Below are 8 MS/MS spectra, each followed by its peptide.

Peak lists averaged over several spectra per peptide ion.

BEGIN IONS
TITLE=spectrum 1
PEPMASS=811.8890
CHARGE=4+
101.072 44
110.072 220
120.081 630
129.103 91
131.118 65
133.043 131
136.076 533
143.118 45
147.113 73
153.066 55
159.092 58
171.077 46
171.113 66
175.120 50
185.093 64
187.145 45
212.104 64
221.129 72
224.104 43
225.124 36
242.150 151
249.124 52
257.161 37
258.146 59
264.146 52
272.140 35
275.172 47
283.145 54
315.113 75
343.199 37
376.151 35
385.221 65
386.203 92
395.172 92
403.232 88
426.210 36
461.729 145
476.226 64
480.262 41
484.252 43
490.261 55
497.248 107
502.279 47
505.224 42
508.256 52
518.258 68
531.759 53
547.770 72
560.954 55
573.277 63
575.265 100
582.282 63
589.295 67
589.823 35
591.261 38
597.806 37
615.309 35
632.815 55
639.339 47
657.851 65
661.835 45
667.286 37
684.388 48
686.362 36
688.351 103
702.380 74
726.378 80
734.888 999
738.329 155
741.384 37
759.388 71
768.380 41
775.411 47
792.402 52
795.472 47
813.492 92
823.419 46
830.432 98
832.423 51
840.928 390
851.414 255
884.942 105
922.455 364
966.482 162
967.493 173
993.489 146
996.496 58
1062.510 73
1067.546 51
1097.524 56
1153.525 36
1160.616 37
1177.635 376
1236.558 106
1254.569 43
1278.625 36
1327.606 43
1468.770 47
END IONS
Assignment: YPGC(cam)LFIAAC(cam)TFYPDPGHPIHQLADQQK (confidence 99%)
PTMs: carbamidomethylation on C4 and carbamidomethylation on C10
Formula: C148H214N38O41S2
Bond coverage: 22 of 27
Protein's organism: Escherichia coli
Assigned peaks: immonium Q 101.072, immonium H 110.072, immonium F 120.081, y1-H2O 129.103, immonium C(cam) 133.043, immonium Y 136.076, y1 147.113, internal TF-CO 221.129, internal QL 242.150, internal TF 249.124, y2-H2O 257.161, y2-NH3 258.146, y2 275.172, internal PGC(cam) 315.113, internal YPD 376.151, y3-H2O 385.221, y3-NH3 386.203, y3 403.232, y8 2+ 484.252, y13 3+ 490.261, internal PGHPI 502.279, y4 518.258, y15 3+ 560.954, internal PGC(cam)LF 575.265, y5 589.295, b5 591.261, y16 3+ 615.309, internal PGHPIH 639.339, y11 2+ 657.851, y12 2+ 686.362, internal PGC(cam)LFI 688.351, y6 702.380, y13-NH3 2+ 726.378, y13 2+ 734.888, b6 738.329, y14 2+ 792.402, a7 823.419, y7 830.432, y15-NH3 2+ 832.423, y15 2+ 840.928, b7 851.414, b8 922.455, y8 967.493, b9 993.489, b10 1153.525, y10-NH3 1160.616, y10 1177.635, b11-H2O 1236.558, b11 1254.569, y13 1468.770

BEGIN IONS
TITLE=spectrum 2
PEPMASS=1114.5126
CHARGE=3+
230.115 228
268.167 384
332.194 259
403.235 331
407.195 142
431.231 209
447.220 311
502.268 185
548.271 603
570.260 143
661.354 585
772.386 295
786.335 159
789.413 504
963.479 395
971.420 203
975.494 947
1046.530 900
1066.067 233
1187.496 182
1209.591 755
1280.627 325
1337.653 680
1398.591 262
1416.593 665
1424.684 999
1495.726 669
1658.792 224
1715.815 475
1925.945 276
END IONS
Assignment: YDKYTDNASETQPLGYASGAYAWQLTDNAK (confidence 99%)
PTMs: none
Formula: C148H213N37O52
Bond coverage: 20 of 29
Protein's organism: Escherichia coli
Assigned peaks: internal TQ 230.115, internal PLG 268.167, y3 332.194, b3 407.195, internal PLGY 431.231, y4 447.220, internal PLGYA 502.268, y5 548.271, b4 570.260, y6 661.354, y7-NH3 772.386, b6 786.335, y7 789.413, y18 2+ 963.479, b8 971.420, y8 975.494, y9 1046.530, b10 1187.496, y10 1209.591, y11 1280.627, y12 1337.653, b12-H2O 1398.591, b12 1416.593, y13 1424.684, y14 1495.726, y15 1658.792, y16 1715.815, y18 1925.945

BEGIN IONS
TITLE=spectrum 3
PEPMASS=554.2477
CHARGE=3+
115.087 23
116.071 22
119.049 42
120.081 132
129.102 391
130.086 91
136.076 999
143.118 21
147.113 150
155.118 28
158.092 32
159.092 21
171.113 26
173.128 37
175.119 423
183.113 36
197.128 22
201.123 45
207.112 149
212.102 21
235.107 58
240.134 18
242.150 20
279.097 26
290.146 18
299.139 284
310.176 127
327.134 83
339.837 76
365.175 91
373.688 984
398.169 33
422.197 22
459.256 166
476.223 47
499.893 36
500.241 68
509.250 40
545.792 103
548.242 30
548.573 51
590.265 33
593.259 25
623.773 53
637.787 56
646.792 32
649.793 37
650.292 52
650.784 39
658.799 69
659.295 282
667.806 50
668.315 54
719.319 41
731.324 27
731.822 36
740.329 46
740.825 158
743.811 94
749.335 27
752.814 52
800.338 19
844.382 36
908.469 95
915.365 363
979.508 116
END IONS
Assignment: YYAMDRDNRWDR (confidence 99%)
PTMs: none
Formula: C71H101N23O22S
Bond coverage: 9 of 11
Protein's organism: Escherichia coli
Assigned peaks: immonium Y 136.076, y1-NH3 158.092, immonium W 159.092, y1 175.119, internal YA-CO 207.112, internal YA 235.107, y2 290.146, a2 299.139, b2 327.134, y5-NH3 2+ 365.175, y5 2+ 373.688, b3 398.169, y6-H2O 2+ 422.197, y3 476.223, y11 3+ 499.893, y7-H2O 2+ 500.241, y7 2+ 509.250, p-H2O 3+ 548.242, p-NH3 3+ 548.573, b9 2+ 593.259, y9-NH3 2+ 623.773, y10-H2O 2+ 658.799, y10-NH3 2+ 659.295, y10 2+ 667.806, y10 2+ iso1 668.315, y11-H2O 2+ 740.329, y11-NH3 2+ 740.825, b11 2+ 743.811, y11 2+ 749.335, b6 800.338, b7 915.365

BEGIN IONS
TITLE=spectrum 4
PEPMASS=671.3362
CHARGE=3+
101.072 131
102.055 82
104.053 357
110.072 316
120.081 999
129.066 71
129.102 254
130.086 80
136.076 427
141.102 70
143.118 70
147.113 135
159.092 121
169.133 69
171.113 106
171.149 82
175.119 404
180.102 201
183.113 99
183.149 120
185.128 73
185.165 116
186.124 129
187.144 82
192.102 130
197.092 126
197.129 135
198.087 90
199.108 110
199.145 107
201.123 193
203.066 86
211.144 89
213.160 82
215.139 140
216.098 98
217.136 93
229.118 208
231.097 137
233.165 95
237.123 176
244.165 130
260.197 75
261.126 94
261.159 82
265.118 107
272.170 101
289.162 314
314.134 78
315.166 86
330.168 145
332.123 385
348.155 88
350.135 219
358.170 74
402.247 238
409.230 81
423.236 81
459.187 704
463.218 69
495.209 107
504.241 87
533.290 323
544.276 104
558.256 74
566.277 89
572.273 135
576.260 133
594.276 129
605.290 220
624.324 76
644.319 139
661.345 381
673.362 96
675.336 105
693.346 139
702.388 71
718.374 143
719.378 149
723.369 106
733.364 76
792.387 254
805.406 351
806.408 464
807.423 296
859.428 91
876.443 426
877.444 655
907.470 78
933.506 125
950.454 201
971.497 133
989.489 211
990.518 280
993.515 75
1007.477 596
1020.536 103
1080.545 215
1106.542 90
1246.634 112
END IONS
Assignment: YTTEVVVNVGGTMQMLGGR (confidence 99%)
PTMs: none
Formula: C85H142N24O28S2
Bond coverage: 12 of 18
Protein's organism: Escherichia coli
Assigned peaks: immonium Q 101.072, immonium E 102.055, immonium M 104.053, immonium Y 136.076, y1 175.119, internal GGT-H2O 198.087, internal GGT 216.098, a2 237.123, b2 265.118, y3 289.162, internal VGGT 315.166, internal TEV 330.168, b3-H2O 348.155, y4 402.247, b4 495.209, y10 2+ 504.241, y5 533.290, a5 566.277, b5-H2O 576.260, b5 594.276, y6-NH3 644.319, y6 661.345, b6-H2O 675.336, b6 693.346, y9 950.454, y10 1007.477, y11 1106.542

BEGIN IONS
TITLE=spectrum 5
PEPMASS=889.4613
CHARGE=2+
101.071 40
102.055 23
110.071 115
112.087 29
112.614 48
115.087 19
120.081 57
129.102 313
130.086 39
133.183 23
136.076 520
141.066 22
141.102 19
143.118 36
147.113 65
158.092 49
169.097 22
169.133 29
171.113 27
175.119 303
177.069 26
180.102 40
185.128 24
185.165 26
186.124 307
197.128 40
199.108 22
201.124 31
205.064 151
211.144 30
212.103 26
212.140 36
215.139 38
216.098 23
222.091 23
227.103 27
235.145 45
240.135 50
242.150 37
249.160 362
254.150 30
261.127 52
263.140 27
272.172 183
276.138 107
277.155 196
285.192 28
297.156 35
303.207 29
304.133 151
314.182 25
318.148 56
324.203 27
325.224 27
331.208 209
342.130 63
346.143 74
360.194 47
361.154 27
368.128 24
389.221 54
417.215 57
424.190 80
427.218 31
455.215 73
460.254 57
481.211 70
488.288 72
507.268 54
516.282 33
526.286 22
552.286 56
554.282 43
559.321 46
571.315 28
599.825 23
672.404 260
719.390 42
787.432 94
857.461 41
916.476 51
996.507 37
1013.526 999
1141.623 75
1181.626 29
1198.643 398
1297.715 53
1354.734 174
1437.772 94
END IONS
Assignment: YLM(ox)GVGKPEDLVEGVR (confidence 99%)
PTMs: oxidation on M3
Formula: C78H128N20O25S
Bond coverage: 13 of 15
Protein's organism: Escherichia coli
Assigned peaks: immonium E 102.055, immonium R-NH3 112.087, immonium Y 136.076, y1-NH3 158.092, y1 175.119, internal M(ox)G-CO 177.069, internal GK 186.124, internal PE-CO 199.108, internal M(ox)G 205.064, internal PE 227.103, a2 249.160, internal LM(ox) 261.127, b2 277.155, internal VGK 285.192, internal M(ox)GV 304.133, y3-NH3 314.182, internal LM(ox)G 318.148, y3 331.208, internal PED 342.130, b3-CH4SO 360.194, internal M(ox)GVG 361.154, b4-CH4SO 417.215, b3 424.190, internal PEDL 455.215, y4 460.254, b4 481.211, y9 2+ 507.268, b5-CH4SO 516.282, internal PEDLV 554.282, y5 559.321, y10 2+ 571.315, y11 2+ 599.825, y6 672.404, y7 787.432, p-CH4SO 2+ 857.461, y8 916.476, y9-NH3 996.507, y9 1013.526, y10 1141.623, y11-NH3 1181.626, y11 1198.643, y12 1297.715, y13 1354.734, y14-CH4SO 1437.772

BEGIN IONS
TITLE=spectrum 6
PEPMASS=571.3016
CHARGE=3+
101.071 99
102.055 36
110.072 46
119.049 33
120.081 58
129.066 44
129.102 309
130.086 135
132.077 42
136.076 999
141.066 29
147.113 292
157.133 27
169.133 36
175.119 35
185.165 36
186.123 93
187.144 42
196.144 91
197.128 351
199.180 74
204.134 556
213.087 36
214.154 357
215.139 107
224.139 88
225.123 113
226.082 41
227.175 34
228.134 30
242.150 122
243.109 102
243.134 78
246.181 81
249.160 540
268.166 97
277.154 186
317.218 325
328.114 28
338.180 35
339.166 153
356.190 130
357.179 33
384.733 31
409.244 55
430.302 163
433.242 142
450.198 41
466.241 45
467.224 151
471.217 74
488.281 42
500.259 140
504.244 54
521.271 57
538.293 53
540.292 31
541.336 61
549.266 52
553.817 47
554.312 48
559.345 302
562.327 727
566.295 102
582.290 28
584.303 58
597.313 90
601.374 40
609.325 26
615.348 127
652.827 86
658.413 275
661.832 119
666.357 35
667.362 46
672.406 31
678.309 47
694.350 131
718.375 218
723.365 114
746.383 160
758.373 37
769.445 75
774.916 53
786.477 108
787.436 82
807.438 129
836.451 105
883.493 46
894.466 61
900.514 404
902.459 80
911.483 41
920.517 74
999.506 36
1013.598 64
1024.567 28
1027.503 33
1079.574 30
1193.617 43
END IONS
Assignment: YLIENN(deam)KINAEYVK (confidence 95%)
PTMs: deamidation on N6
Formula: C78H122N18O25
Bond coverage: 12 of 13
Protein's organism: Escherichia coli
Assigned peaks: immonium E 102.055, y1-H2O 129.102, y1-NH3 130.086, immonium Y 136.076, y1 147.113, y2 246.181, a2 249.160, b2 277.154, internal IEN-H2O 339.166, internal IEN 357.179, y3 409.244, y4 538.293, y9 2+ 540.292, y10 2+ 597.313, y5 609.325, y11-H2O 2+ 652.827, y11 2+ 661.832, y12 2+ 718.375, y6 723.365, y13 2+ 774.916, y7 836.451, y9 1079.574, y10 1193.617

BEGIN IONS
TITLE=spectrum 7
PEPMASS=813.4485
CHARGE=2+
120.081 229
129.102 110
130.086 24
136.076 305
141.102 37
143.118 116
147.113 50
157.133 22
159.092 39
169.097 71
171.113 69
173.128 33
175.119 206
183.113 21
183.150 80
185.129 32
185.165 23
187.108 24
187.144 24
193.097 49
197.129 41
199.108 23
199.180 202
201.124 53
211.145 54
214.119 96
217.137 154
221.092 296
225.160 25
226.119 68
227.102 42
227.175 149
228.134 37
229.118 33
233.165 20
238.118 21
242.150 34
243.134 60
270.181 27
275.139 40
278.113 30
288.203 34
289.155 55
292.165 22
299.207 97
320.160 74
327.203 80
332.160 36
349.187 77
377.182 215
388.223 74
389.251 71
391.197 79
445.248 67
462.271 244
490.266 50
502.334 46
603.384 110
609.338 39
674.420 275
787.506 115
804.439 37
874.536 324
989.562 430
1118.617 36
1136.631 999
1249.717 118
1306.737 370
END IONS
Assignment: YGVGIFDSIATLTLR (confidence 99%)
PTMs: none
Formula: C75H120N18O22
Bond coverage: 13 of 14
Protein's organism: Escherichia coli
Assigned peaks: immonium F 120.081, immonium Y 136.076, internal GI-CO 143.118, internal IA-CO 157.133, internal GI 171.113, internal SI-CO 173.128, y1 175.119, internal SI-H2O 183.113, internal IA 185.129, a2 193.097, internal SI 201.124, internal GVG 214.119, b2 221.092, internal VGI 270.181, y2 288.203, a3 292.165, b3 320.160, internal GVGI 327.203, a4 349.187, b4 377.182, y3 389.251, a5 462.271, b5 490.266, y4 502.334, y5 603.384, y6 674.420, y7 787.506, p-H2O 2+ 804.439, y8 874.536, y9 989.562, y10-H2O 1118.617, y10 1136.631, y11 1249.717, y12 1306.737

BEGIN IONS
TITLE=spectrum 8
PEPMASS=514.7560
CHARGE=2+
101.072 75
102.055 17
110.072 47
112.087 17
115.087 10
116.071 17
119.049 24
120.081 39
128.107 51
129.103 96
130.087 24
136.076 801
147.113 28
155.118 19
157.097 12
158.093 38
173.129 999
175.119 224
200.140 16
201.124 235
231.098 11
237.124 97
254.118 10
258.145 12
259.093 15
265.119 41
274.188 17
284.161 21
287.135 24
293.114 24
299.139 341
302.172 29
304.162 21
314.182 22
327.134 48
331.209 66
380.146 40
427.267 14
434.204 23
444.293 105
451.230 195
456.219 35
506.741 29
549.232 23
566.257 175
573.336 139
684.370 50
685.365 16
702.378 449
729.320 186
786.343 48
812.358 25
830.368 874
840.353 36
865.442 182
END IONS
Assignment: YYEELGVR (confidence 99%)
PTMs: none
Formula: C47H69N11O15
Bond coverage: 7 of 7
Protein's organism: Escherichia coli
Assigned peaks: immonium E 102.055, immonium R-NH3 112.087, internal GV-CO 129.103, immonium Y 136.076, internal GV 157.097, y1-NH3 158.093, y1 175.119, internal EE-CO 231.098, internal EE 259.093, internal YE-CO 265.119, y2 274.188, internal YE 293.114, a2 299.139, y3-NH3 314.182, b2 327.134, y3 331.209, y4-NH3 427.267, y4 444.293, y5 573.336, y6-H2O 684.370, y6-H2O iso1 685.365, y6 702.378, y7 865.442

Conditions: Material from Escherichia coli was analysed. Fragmentation was carried out by HCD.